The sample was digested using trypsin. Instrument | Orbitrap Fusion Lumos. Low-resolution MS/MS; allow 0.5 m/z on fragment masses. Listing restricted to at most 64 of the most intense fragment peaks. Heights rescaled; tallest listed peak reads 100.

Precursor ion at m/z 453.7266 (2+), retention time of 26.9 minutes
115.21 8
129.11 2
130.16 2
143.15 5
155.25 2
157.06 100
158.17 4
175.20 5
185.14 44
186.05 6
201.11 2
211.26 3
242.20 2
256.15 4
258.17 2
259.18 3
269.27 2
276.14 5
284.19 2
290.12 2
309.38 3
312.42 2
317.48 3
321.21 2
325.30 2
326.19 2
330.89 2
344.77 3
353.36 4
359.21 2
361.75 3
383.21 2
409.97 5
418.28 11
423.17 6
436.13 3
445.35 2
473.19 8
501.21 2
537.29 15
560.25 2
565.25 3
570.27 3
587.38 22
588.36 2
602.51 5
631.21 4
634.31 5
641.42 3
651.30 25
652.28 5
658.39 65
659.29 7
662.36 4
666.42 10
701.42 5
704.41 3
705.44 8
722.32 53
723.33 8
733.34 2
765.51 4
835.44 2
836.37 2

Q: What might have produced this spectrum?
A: ALANNM(+15.99)TR, near certain

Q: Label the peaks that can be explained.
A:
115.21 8 ?
129.11 2 ?
130.16 2 ?
143.15 5 ?
155.25 2 ?
157.06 100 a2
158.17 4 ?
175.20 5 y1
185.14 44 b2
186.05 6 ?
201.11 2 ?
211.26 3 ?
242.20 2 ?
256.15 4 b3
258.17 2 y2-H2O
259.18 3 y2-NH3
269.27 2 ?
276.14 5 y2
284.19 2 ?
290.12 2 ?
309.38 3 ?
312.42 2 ?
317.48 3 ?
321.21 2 ?
325.30 2 ?
326.19 2 ?
330.89 2 ?
344.77 3 ?
353.36 4 ?
359.21 2 ?
361.75 3 ?
383.21 2 ?
409.97 5 ?
418.28 11 y7²⁺
423.17 6 y3
436.13 3 ?
445.35 2 ?
473.19 8 ?
501.21 2 ?
537.29 15 y4
560.25 2 ?
565.25 3 ?
570.27 3 ?
587.38 22 ?
588.36 2 ?
602.51 5 ?
631.21 4 b6
634.31 5 y5-NH3
641.42 3 ?
651.30 25 y5
652.28 5 y5 13C
658.39 65 ?
659.29 7 ?
662.36 4 ?
666.42 10 ?
701.42 5 ?
704.41 3 ?
705.44 8 ?
722.32 53 y6
723.33 8 y6 13C
733.34 2 ?
765.51 4 ?
835.44 2 ?
836.37 2 ?

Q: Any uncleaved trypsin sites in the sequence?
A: No, none.

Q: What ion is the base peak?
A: For m/z 157.06, the assignment is a2: the first 2 residues (AL), charge 1+, minus CO.